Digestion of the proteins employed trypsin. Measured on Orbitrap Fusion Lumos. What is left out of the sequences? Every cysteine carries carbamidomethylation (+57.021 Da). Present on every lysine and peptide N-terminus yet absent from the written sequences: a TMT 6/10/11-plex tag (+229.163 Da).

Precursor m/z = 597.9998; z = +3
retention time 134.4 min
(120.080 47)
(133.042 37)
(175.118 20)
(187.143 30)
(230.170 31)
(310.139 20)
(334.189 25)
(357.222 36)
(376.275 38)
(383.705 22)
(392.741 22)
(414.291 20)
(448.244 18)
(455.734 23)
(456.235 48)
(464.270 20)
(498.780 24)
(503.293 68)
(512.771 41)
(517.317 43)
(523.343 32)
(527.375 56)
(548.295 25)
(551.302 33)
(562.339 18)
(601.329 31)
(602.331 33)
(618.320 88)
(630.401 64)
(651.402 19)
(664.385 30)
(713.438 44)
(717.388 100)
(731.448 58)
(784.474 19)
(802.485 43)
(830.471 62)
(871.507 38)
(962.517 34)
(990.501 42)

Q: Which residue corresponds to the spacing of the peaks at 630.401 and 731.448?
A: For a gap of 101.047, the match is threonine (T), with residue mass 101.048.

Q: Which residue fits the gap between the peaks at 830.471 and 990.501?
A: Difference 160.030, in line with cysteine (C) with carbamidomethylation (residue mass 160.031).

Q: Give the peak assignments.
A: 175.118 -> y1 +R, 503.293 -> y4 +QSL, 618.320 -> y5 +D, 717.388 -> y6 +V, 830.471 -> y7 +L, 990.501 -> y8 +C, 517.317 -> b3 +VTS, 630.401 -> b4 +L, 731.448 -> b5 +T, 802.485 -> b6 +A, 962.517 -> b7 +C, 357.222 -> y3-H2O, 713.438 -> b5-H2O, 784.474 -> b6-H2O, 133.042 -> imm. C(cam), 230.170 -> intact tag

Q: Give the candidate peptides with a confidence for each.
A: VTSLTACLVDQSLR (prob. 99%)

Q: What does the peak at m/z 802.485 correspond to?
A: The ion observed at m/z 802.485 is b6. It represents the first 6 residues (VTSLTA), charge 1+.

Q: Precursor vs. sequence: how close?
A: The mass error is +0.7 ppm, as the calculated m/z is 597.9994.

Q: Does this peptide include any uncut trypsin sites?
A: Missed sites: 0.

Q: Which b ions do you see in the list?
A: b3, b4, b5, b6 and b7.